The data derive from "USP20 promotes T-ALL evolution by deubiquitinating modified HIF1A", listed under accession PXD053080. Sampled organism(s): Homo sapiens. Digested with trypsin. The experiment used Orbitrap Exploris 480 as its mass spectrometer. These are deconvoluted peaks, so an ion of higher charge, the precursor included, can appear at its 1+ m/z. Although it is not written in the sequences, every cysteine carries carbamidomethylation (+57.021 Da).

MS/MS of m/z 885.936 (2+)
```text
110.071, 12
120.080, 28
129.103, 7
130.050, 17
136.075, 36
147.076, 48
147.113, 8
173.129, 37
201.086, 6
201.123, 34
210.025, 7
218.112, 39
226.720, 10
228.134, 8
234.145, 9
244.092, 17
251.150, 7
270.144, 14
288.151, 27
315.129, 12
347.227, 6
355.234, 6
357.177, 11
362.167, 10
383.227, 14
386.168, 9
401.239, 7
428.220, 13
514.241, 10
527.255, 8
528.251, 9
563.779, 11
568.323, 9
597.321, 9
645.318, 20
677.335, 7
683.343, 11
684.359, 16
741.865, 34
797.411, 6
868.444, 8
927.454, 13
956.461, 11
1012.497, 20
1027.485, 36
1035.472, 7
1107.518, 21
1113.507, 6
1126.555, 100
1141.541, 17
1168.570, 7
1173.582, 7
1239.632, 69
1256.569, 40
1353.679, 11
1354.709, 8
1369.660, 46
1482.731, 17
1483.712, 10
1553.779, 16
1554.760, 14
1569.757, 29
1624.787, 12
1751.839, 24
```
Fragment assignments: 1126.56 b11 | 1239.63 b12 | 147.08 y1 | 218.11 y2 | 1027.49 b10 | 741.87 b14++ | 120.08 imm(F) | 645.32 y6 | 130.05 y1-NH3 | 244.09 internal-NE | 1482.73 b14 | 1553.78 b15 | 315.13 internal-NEA | 1624.79 b16 | 110.07 imm(H) | 956.46 b9 | 683.34 b6 | 1353.68 b13 | 357.18 internal-LNE | 563.78 b11++ | 514.24 b10++ | 568.32 b5 | 386.17 internal-NEAA | 228.13 internal-LN | 251.15 b2 | 677.34 b13++ | 797.41 y8-H2O | 201.09 y2-NH3
Plausible peptides: {"HILGFDTGDAVLNEAAQ": "very strong, 99%"}
Modifications: none
Share of listed intensity explained: 52%
Backbone bonds with an ion: 11 of 16
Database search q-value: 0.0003
From protein: RNA transcription, translation and transport factor protein (RTRAF, Q9Y224)
Residues: 186-202
Precursor neutral mass: 1769.857 Da
Order taken from the database: H1-I2, L3-F5, T7-D9